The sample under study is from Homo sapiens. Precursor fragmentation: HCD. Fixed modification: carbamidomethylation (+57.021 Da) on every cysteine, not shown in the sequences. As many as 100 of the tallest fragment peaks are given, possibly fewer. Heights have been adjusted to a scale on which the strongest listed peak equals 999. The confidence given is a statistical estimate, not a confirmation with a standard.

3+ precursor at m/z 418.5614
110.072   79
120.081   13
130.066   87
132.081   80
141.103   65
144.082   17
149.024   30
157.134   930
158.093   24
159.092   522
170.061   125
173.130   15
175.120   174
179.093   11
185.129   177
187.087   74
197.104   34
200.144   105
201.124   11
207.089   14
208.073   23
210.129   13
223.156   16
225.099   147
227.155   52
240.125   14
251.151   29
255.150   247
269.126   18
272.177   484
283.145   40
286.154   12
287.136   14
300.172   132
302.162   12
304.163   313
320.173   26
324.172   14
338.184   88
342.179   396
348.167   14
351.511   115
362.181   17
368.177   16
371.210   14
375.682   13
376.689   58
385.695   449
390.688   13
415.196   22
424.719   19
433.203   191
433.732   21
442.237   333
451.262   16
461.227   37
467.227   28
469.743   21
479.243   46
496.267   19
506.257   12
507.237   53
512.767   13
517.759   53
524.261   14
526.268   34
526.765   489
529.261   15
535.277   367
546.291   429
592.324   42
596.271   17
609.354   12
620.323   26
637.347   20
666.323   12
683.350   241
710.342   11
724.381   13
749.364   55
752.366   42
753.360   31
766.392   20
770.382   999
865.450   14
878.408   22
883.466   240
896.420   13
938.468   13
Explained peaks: {"175.12": "y1 +R", "304.16": "y2 +E", "433.20": "y3 +E", "546.29": "y4 +L", "683.35": "y5 +H", "342.18": "y5^2", "770.38": "y6 +S", "385.70": "y6^2", "883.47": "y7 +L", "442.24": "y7^2", "535.28": "y8^2 +W", "185.13": "b2 +AL", "371.21": "b3 +W", "158.09": "y1-17", "286.15": "y2-18", "287.14": "y2-17", "415.20": "y3-18", "529.26": "y4-17", "666.32": "y5-17", "752.37": "y6-18", "753.36": "y6-17", "376.69": "y6-18^2", "865.45": "y7-18", "526.27": "y8-18^2", "526.77": "y8-17^2", "157.13": "a2", "173.13": "int. LS-28", "197.10": "int. SH-28", "201.12": "int. LS", "207.09": "int. SH-18", "223.16": "int. HL-28", "225.10": "int. SH", "251.15": "int. HL", "272.18": "int. LW-28", "300.17": "int. LW", "320.17": "int. LSH-18", "338.18": "int. LSH", "467.23": "int. SHLE", "524.26": "int. WLSH", "110.07": "imm. H", "159.09": "imm. W"}
Suggested sequence: ALWLSHLEER
Estimated confidence: 99%
Runners-up: n/a
Modifications: none; Elemental formula: C57H88N16O16; Bonds covered: 8 of 9; Order taken from the database: A1-L2